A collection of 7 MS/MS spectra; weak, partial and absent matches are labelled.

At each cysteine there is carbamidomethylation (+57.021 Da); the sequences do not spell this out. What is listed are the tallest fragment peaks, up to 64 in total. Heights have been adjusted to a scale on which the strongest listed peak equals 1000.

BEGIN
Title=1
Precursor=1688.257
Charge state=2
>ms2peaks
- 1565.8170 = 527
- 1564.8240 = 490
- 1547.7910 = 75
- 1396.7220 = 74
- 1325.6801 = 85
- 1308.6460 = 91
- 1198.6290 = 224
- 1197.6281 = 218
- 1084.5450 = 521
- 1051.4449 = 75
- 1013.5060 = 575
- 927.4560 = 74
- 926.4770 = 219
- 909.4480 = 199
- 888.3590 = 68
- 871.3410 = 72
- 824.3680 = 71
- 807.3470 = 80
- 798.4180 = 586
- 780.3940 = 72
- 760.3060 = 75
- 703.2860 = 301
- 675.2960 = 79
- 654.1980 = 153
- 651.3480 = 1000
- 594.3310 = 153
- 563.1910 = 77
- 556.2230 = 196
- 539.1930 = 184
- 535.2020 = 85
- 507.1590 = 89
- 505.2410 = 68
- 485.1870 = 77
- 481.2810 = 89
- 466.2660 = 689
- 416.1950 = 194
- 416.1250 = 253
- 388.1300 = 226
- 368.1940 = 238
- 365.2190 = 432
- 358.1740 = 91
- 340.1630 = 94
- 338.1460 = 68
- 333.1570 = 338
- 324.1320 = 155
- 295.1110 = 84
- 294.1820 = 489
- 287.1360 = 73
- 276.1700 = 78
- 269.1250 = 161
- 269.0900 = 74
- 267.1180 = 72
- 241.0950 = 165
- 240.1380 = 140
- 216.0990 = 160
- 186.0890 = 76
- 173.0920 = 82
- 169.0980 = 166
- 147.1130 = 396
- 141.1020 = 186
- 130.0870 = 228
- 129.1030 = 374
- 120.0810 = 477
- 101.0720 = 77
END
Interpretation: APS(ph)GNM(ox)FGQYGNFINDPAAQLASQFGQTAFK with an M+2 precursor
P(correct): 0.90
Alternatives: nothing close
Modified residues: phosphorylation on S3 and oxidation on M6; Elemental formula: C147H214N39O49PS; Organism: Neurospora crassa; Residues whose order the peaks leave open: A1-P2, S3-N5, F7-D16, P17-A18
Matched peaks:
- 101.0720: imm(Q)
- 120.0810: imm(F)
- 129.1030: y(1)-H2O
- 130.0870: y(1)-NH3
- 141.1020: a(2)
- 147.1130: y(1)
- 169.0980: b(2)
- 173.0920: int(TA)
- 186.0890: int(GQ)
- 216.0990: int(SQ)
- 267.1180: int(M(ox)F-CO)
- 269.1250: int(ASQ-H2O)
- 276.1700: y(2)-H2O
- 287.1360: int(ASQ)
- 294.1820: y(2)
- 295.1110: int(M(ox)F)
- 333.1570: int(FGQ)
- 358.1740: int(GQTA)
- 365.2190: y(3)
- 368.1940: int(PAAQ)
- 466.2660: y(4)
- 481.2810: int(PAAQL)
- 507.1590: b(5)
- 556.2230: b(6)-H3PO4
- 594.3310: y(5)
- 651.3480: y(6)
- 654.1980: b(6)
- 703.2860: b(7)-H3PO4
- 760.3060: b(8)-H3PO4
- 798.4180: y(7)
- 888.3590: b(9)-H3PO4
- 909.4480: y(8)-NH3
- 926.4770: y(8)
- 1013.5060: y(9)
- 1051.4449: b(10)-H3PO4
- 1084.5450: y(10)
- 1197.6281: y(11)
- 1198.6290: y(11) iso1
- 1325.6801: y(12)
- 1396.7220: y(13)
- 1547.7910: y(15)-NH3
- 1564.8240: y(15)
- 1565.8170: y(15) iso1

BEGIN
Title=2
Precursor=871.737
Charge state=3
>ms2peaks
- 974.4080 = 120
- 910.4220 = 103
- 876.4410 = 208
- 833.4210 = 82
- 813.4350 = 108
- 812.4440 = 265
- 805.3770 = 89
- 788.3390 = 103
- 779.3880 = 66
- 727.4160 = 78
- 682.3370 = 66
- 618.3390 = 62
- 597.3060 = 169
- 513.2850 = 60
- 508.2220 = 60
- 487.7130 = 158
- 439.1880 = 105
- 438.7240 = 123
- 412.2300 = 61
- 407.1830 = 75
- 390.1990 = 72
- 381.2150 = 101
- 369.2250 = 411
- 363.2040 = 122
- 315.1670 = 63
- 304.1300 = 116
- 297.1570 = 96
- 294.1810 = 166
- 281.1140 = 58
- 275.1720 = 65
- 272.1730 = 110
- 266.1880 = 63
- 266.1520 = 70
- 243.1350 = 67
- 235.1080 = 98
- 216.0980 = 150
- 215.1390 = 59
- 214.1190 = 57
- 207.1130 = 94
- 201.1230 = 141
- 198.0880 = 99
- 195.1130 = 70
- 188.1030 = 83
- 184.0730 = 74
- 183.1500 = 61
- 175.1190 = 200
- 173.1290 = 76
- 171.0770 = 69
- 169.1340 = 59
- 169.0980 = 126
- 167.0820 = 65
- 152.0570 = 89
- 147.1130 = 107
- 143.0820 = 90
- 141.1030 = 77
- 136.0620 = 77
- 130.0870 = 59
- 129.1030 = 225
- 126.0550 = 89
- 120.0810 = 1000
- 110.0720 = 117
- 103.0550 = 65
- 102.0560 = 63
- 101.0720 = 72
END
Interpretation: VMNNQFAPPVSFSFAPPPM(ox)S(ph)PPR with an M+2 precursor
P(correct): 0.90
Alternatives: nothing close
Modified residues: oxidation on M19 and phosphorylation on S20; Elemental formula: C116H172N29O34PS2; Organism: Neurospora crassa; Residues whose order the peaks leave open: V1-A7, P8-A15, P17-S20
Matched peaks:
- 101.0720: imm(Q)
- 120.0810: imm(F)
- 175.1190: y(1)
- 266.1520: int(APP)
- 272.1730: y(2)
- 294.1810: int(PPV)
- 363.2040: int(APPP)
- 369.2250: y(3)
- 381.2150: int(PPVS)
- 390.1990: y(7)-H3PO4^2
- 438.7240: y(8)-H3PO4^2
- 439.1880: y(7)^2
- 487.7130: y(8)^2
- 682.3370: y(6)-H3PO4
- 779.3880: y(7)-H3PO4
- 788.3390: b(7)-NH3
- 805.3770: b(7)
- 876.4410: y(8)-H3PO4
- 910.4220: y(8)-CH4SO
- 974.4080: y(8)

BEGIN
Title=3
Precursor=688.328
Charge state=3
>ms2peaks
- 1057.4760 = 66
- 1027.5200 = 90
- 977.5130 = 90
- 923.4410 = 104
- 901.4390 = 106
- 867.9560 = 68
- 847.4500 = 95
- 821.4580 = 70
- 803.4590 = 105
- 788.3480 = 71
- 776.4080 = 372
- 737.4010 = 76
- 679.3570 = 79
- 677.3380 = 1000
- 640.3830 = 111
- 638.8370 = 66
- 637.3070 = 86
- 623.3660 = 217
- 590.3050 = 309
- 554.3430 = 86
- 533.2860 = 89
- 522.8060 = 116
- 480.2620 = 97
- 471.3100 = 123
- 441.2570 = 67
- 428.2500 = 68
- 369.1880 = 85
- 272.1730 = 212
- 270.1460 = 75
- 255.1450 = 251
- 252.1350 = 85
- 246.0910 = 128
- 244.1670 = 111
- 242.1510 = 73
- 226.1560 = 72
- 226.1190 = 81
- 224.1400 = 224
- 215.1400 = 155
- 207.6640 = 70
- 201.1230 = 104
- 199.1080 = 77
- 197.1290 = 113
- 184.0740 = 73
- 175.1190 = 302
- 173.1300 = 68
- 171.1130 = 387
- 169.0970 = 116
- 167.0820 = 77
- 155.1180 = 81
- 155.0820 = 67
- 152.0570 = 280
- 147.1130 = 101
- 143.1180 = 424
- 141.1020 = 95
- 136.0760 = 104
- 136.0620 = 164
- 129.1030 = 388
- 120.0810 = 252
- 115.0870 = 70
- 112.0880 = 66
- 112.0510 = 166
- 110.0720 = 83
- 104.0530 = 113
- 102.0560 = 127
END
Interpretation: LGGGRIS(ph)PTS(ph)SIVSGFNPR with an M+1 precursor
P(correct): 0.40
Alternatives: LGGGRIS(ph)PTSS(ph)IVSGFNPR with an M+1 precursor 0.30; LGGGRIS(ph)PT(ph)SSIVSGFNPR with an M+1 precursor 0.10
These differ only in where the modification sits.
Organism: Neurospora crassa
Matched peaks for the leading candidate:
- 112.0880: imm(R-NH3)
- 120.0810: imm(F)
- 143.1180: a(2)
- 171.1130: b(2)
- 173.1300: int(SI-CO)
- 175.1190: y(1)
- 199.1080: int(PT)
- 201.1230: int(SI)
- 255.1450: y(2)-NH3
- 272.1730: y(2)
- 369.1880: y(3)-NH3
- 441.2570: b(5)
- 533.2860: y(4)
- 554.3430: b(6)
- 590.3050: y(5)
- 623.3660: b(7)-H3PO4
- 677.3380: y(6)
- 776.4080: y(7)
- 821.4580: b(9)-H3PO4
- 901.4390: b(9)-H2O

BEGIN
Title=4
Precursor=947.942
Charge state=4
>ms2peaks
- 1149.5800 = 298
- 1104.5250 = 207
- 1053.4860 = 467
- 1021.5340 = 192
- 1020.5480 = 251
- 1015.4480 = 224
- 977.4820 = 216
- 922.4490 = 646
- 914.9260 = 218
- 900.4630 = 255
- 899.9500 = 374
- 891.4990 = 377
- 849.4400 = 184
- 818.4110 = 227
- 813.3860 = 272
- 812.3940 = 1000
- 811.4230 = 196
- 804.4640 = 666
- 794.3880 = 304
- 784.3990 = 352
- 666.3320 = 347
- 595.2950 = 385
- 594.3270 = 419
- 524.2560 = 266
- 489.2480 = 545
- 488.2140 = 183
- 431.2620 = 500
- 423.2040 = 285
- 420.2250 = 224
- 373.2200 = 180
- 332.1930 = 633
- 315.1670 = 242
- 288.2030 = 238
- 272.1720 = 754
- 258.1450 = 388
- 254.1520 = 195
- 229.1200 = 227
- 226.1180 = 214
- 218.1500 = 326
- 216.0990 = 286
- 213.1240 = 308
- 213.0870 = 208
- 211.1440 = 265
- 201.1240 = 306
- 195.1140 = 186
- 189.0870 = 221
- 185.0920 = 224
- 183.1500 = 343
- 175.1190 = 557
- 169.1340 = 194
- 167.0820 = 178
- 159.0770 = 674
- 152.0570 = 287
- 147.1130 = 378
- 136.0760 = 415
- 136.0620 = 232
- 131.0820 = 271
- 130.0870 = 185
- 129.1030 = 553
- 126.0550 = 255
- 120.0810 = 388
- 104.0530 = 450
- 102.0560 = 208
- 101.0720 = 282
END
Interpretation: SAVPPPMTAAQQMPPPQS(ph)PEMASGAVEESPLYVNAK with an M+1 precursor
P(correct): 0.60
Alternatives: SAVPPPMT(ph)AAQQMPPPQSPEMASGAVEESPLYVNAK with an M+1 precursor 0.20; SAVPPPMTAAQQMPPPQSPEMAS(ph)GAVEESPLYVNAK with an M+1 precursor 0.05
These differ only in where the modification sits.
Organism: Neurospora crassa
Matched peaks for the leading candidate:
- 101.0720: imm(Q)
- 102.0560: imm(E)
- 104.0530: imm(M)
- 129.1030: y(1)-H2O
- 130.0870: y(1)-NH3
- 131.0820: a(2)
- 136.0760: imm(Y)
- 147.1130: y(1)
- 159.0770: b(2)
- 201.1240: y(2)-NH3
- 216.0990: int(ASG)
- 218.1500: y(2)
- 258.1450: b(3)
- 315.1670: y(3)-NH3
- 332.1930: y(3)
- 420.2250: int(PPPQ)
- 423.2040: int(PPPM)
- 431.2620: y(4)
- 524.2560: int(PPPMT)
- 594.3270: y(5)
- 595.2950: int(PPPMTA)
- 804.4640: y(7)
- 891.4990: y(8)
- 1149.5800: y(10)

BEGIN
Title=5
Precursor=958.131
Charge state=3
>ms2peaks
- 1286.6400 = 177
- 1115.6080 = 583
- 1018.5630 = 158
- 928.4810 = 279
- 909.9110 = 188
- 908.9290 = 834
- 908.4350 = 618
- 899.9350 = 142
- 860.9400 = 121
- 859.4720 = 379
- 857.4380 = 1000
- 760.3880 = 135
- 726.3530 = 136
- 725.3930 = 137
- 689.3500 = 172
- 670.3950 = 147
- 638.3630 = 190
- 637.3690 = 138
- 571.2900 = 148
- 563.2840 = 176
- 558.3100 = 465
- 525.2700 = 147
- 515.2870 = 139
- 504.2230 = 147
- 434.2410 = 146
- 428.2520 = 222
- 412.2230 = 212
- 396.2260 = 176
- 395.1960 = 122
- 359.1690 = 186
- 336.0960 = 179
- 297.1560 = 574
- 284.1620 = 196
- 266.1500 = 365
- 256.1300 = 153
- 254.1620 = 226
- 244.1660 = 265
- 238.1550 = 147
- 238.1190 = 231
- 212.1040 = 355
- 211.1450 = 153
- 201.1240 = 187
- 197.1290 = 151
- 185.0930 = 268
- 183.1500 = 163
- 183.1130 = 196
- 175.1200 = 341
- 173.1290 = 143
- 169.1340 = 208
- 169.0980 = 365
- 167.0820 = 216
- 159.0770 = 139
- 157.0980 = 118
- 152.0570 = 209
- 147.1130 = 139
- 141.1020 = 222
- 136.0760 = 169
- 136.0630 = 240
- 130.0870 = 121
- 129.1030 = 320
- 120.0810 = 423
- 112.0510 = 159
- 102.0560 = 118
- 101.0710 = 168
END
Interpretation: ISPAQVELPASPVES(ph)PNFAPASSSPSPK with an M+1 precursor
P(correct): 0.65
Alternatives: ISPAQVELPAS(ph)PVESPNFAPASSSPSPK with an M+1 precursor 0.20
These differ only in where the modification sits.
Organism: Neurospora crassa
Matched peaks for the leading candidate:
- 101.0710: imm(Q)
- 102.0560: imm(E)
- 120.0810: imm(F)
- 129.1030: y(1)-H2O
- 130.0870: y(1)-NH3
- 147.1130: y(1)
- 157.0980: y(3)-H2O^2
- 173.1290: a(2)
- 183.1130: b(2)-H2O
- 201.1240: b(2)
- 238.1190: int(SPA-H2O)
- 244.1660: y(2)
- 256.1300: int(SPA)
- 266.1500: int(SPV-H2O)
- 284.1620: int(SPV)
- 297.1560: int(PAQ)
- 396.2260: int(PAQV)
- 428.2520: y(4)
- 515.2870: y(5)
- 525.2700: int(PAQVE)
- 689.3500: y(7)
- 725.3930: b(7)
- 760.3880: y(8)
- 857.4380: y(9)
- 928.4810: y(10)
- 1286.6400: y(13)

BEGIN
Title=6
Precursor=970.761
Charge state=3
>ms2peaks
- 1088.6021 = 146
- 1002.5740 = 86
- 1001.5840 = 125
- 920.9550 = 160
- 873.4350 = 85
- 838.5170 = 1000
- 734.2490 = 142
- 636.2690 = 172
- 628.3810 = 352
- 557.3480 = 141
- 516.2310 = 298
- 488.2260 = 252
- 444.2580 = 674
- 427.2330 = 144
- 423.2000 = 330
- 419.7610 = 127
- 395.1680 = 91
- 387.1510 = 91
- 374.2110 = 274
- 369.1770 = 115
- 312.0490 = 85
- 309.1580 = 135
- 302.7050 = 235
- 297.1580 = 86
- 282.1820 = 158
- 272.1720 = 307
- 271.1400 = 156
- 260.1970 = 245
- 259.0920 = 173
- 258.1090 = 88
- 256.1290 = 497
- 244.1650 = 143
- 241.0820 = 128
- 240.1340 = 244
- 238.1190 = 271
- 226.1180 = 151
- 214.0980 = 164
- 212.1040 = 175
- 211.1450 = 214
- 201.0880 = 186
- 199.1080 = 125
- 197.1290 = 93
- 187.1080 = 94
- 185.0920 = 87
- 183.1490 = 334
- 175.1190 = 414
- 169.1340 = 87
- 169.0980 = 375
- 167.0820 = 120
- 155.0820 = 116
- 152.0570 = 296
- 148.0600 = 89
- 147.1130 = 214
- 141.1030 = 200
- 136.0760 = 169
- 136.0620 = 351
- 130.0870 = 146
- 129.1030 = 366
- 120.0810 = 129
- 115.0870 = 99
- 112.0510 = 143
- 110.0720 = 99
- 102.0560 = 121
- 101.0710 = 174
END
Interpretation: VSS(ph)IPNSNSAT(ph)PAAS(ph)PTSYPIALPATR
P(correct): 0.20
Alternatives: VSSIPNS(ph)NSAT(ph)PAAS(ph)PTSYPIALPATR 0.15; VSSIPNSNS(ph)AT(ph)PAAS(ph)PTSYPIALPATR 0.10; VSSIPNSNSAT(ph)PAAS(ph)PT(ph)SYPIALPATR 0.05
These differ only in where the modification sits.
Matched peaks for the leading candidate:
- 136.0760: imm(Y)
- 169.0980: b(2)-H2O
- 175.1190: y(1)
- 187.1080: b(2)
- 240.1340: int(PAA)
- 256.1290: b(3)-H3PO4
- 282.1820: int(PIA)
- 374.2110: int(YPI)
- 419.7610: y(8)^2
- 427.2330: y(4)-NH3
- 444.2580: y(4)
- 557.3480: y(5)
- 628.3810: y(6)
- 838.5170: y(8)
- 1001.5840: y(9)
- 1088.6021: y(10)

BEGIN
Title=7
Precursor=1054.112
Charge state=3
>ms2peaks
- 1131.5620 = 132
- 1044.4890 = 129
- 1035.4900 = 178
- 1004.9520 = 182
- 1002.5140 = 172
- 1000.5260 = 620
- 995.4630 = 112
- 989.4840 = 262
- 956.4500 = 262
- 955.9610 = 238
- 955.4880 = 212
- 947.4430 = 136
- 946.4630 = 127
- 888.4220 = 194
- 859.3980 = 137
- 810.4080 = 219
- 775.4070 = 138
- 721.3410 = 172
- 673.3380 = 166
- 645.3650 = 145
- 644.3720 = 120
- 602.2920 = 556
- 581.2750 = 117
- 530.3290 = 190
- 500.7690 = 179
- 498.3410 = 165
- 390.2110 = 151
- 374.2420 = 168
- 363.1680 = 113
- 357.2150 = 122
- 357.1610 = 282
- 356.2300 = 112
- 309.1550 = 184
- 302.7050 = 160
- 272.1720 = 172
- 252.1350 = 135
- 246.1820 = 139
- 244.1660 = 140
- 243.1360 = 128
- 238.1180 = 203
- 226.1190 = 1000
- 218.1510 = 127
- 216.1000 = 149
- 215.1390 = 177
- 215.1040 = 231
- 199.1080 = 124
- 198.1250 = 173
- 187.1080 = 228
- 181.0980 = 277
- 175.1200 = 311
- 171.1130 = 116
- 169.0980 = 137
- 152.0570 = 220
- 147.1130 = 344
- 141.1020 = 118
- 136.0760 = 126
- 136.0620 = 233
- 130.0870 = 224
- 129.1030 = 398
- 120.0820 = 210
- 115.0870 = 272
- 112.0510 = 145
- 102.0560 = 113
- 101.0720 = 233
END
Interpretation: LEDDGPTSAPT(ph)PATMGT(ph)PQMPQMNGVQVK with an M+2 precursor
P(correct): 0.35
Alternatives: LEDDGPTS(ph)APTPATMGT(ph)PQMPQMNGVQVK with an M+2 precursor 0.15; LEDDGPTSAPTPAT(ph)MGT(ph)PQMPQMNGVQVK with an M+2 precursor 0.15; LEDDGPT(ph)SAPTPATMGT(ph)PQMPQMNGVQVK with an M+2 precursor 0.05
These differ only in where the modification sits.
Matched peaks for the leading candidate:
- 101.0720: imm(Q)
- 102.0560: imm(E)
- 129.1030: y(1)-H2O
- 130.0870: y(1)-NH3
- 147.1130: y(1)
- 215.1390: a(2)
- 243.1360: b(2)
- 246.1820: y(2)
- 356.2300: y(3)-H2O
- 357.1610: int(PQM)
- 357.2150: y(3)-NH3
- 374.2420: y(3)
- 500.7690: y(9)^2
- 530.3290: y(5)
- 644.3720: y(6)
- 775.4070: y(7)
- 1000.5260: y(9)
- 1131.5620: y(10)

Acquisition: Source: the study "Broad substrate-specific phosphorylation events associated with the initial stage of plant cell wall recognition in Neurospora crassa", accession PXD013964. The origin of the sample is Neurospora crassa. Protease used: trypsin. The data come from Q Exactive.